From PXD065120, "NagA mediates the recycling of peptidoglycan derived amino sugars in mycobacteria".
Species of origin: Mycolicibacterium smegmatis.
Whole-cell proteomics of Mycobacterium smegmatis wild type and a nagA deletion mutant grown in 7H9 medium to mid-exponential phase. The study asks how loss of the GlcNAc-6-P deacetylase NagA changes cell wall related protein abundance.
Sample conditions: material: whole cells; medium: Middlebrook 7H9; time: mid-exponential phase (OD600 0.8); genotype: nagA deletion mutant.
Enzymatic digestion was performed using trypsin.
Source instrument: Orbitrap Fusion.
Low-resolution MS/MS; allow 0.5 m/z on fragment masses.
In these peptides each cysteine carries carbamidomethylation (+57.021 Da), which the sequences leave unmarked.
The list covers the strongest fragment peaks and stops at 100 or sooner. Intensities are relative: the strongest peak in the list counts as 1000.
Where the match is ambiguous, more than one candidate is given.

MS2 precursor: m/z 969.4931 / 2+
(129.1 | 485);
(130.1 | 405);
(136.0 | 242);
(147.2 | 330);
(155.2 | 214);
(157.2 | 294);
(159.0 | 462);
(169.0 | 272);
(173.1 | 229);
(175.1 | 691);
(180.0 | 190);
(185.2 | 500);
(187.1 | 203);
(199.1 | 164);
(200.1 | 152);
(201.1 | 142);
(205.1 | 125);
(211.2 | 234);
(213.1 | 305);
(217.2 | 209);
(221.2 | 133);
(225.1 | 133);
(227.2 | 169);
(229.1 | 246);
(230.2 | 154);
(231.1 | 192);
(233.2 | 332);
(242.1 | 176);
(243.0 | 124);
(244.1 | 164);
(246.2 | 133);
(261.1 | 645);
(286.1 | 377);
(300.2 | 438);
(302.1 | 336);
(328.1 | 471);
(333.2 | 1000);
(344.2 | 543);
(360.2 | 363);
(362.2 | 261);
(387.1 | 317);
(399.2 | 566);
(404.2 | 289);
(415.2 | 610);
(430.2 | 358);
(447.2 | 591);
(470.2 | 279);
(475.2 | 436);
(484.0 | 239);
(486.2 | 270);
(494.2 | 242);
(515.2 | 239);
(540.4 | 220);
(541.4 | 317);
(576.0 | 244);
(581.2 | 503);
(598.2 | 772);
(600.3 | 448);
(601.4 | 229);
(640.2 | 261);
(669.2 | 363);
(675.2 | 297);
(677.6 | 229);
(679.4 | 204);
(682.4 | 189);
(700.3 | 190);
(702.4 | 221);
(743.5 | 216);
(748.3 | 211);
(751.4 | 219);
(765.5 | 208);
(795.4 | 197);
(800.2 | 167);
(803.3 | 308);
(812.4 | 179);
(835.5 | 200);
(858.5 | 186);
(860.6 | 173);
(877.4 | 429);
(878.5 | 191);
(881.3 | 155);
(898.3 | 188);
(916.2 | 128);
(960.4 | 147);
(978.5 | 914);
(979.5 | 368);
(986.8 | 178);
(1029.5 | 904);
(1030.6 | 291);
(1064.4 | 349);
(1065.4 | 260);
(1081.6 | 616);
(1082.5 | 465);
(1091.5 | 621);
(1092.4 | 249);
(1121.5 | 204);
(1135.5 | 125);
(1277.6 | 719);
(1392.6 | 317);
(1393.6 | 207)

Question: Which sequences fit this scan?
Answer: LFTALDWLTECLATQR - confident, 99%

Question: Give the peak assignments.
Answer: 157.2 y1-H2O+, 159.0 imm W, 175.1 y1+, 233.2 a2+, 261.1 b2+, 344.2 b3-H2O+, 362.2 b3+, 404.2 y3+, 415.2 b4-H2O+, 475.2 y4+, 748.3 y6+, 877.4 y7+, 878.5 y7+ 13C, 978.5 y8+, 979.5 y8+ 13C, 1091.5 y9+, 1092.4 y9+ 13C, 1277.6 y10+, 1392.6 y11+, 1393.6 y11+ 13C

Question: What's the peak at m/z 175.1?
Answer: m/z: 175.1 | Ion: y1+ | Description: the last residue (R), charge 1+

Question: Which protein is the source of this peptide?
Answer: Glutathione S-transferase (MSMEG_5695, A0R440), residues 200 to 215 (shared; other genes: 1).

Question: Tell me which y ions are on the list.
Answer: y1, y3, y4, y6, y7, y8, y9, y10 and y11.

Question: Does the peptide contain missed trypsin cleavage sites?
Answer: The peptide contains none.